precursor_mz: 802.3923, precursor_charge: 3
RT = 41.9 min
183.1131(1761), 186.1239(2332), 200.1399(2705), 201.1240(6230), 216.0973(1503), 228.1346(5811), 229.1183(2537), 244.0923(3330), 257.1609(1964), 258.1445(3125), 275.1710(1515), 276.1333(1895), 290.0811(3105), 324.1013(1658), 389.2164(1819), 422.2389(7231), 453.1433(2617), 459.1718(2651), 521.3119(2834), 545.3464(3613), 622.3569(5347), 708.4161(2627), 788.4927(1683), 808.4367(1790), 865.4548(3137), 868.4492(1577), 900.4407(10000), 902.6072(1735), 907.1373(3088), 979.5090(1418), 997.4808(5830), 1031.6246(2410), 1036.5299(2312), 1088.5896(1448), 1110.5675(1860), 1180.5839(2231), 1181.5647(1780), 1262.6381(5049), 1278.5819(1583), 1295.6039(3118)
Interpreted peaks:
ion	m/z
y2 +QK	275.17
y3 +F	422.24
y4 +V	521.31
y5 +T	622.36
y6 +W	808.44
y7 +G	865.45
y8 +N	979.51
y9 +G	1036.53
y11 +GS	1180.58
y12 +D	1295.60
b1 +(cam)-K	186.12
b4 +FLV	545.35
b5 +Y	708.42
b6 +C(cam)	868.45
b7 +E	997.48
b8 +I	1110.57
y2-H2O	257.16
y2-NH3	258.14
y12-NH3	1278.58
int(TV-H2O)	183.11
int(TV)	201.12
int(ID)	229.12
int(FQ)	276.13
int(C(cam)E)	290.08
int(YC(cam))	324.10
int(YC(cam)E)	453.14
Putative peptide: (cam)-KFLVYC(cam)EIDGSGNGWTVFQK
Probability: 70%
Competing matches: none close
Precursor neutral mass: 2404.155 Da

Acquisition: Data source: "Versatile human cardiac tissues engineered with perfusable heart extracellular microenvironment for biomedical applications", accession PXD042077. Species: Sus scrofa domesticus. Decellularized porcine heart extracellular matrix (HEM) hydrogel, used as a scaffold for engineered human cardiac tissues, was profiled by bottom-up proteomics. The design tests reproducibility across production batches from one donor (A#1–A#3) and across different donor hearts (A, B, C). Experimental condition: material: decellularized heart extracellular matrix hydrogel. Protease for the digest: trypsin. Spectra were recorded on Q Exactive HF using HCD fragmentation.